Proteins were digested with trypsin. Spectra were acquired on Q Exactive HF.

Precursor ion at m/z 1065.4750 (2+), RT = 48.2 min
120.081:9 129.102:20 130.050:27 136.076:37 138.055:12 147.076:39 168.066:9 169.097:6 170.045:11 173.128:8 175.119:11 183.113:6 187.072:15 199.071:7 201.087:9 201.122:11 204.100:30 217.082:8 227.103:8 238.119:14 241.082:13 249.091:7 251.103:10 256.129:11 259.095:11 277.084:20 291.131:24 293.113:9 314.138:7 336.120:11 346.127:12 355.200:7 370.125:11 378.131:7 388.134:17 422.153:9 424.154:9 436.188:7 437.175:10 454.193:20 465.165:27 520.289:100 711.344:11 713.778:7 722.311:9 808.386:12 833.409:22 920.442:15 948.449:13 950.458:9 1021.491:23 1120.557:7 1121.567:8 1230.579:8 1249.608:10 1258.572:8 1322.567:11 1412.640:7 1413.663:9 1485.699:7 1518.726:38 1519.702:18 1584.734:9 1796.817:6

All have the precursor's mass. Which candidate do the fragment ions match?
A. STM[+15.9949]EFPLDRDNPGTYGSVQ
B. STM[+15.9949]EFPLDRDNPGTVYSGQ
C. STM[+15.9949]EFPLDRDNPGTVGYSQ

B, i.e. STM[+15.9949]EFPLDRDNPGTVYSGQ. The b and y ion matches total 8 for A, 11 for B and 9 for C.

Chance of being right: 0.99
Labelled peaks: y1 147.076, y2 204.100, y3 291.131, y4 454.193, y7 711.344, y8 808.386, y14 1518.726, y15^2 833.409, b3 336.120, b4 465.165, b11 1322.567, y1-NH3 130.050, y2-NH3 187.072, y4-H2O 436.188, y4-NH3 437.175, b11-CH4SO 1258.572, b13-CH4SO 1412.640, int(PGT-H2O) 238.119, int(PGT) 256.129, int(PGTV) 355.200, int(TM[+15.9949]E) 378.131, int(M[+15.9949]EF) 424.154, Imm-F 120.081, Imm-Y 136.076